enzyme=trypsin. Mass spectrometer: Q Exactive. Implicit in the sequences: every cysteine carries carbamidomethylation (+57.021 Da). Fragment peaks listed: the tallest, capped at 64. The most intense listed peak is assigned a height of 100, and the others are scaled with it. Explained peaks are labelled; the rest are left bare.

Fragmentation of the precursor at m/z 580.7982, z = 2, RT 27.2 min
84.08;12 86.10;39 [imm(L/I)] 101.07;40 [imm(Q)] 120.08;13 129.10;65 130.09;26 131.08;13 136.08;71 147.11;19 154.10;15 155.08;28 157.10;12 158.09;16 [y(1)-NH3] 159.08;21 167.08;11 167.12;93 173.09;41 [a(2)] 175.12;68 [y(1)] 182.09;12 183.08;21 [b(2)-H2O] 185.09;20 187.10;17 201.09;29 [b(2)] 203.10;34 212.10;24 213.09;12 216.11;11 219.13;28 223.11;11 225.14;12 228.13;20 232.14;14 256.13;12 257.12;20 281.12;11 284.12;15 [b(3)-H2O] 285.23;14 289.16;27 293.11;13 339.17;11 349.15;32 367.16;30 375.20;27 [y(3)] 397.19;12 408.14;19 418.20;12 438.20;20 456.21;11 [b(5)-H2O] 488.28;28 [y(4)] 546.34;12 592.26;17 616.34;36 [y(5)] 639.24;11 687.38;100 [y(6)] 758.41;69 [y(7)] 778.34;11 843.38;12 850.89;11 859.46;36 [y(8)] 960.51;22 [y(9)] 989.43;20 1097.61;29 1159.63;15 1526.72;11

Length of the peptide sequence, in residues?
It contains 11 residues.

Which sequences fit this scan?
- EATTAAQIAER (confidence 99%)

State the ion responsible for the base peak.
m/z 687.38: y(6), the last 6 residues (AQIAER), charge 1+.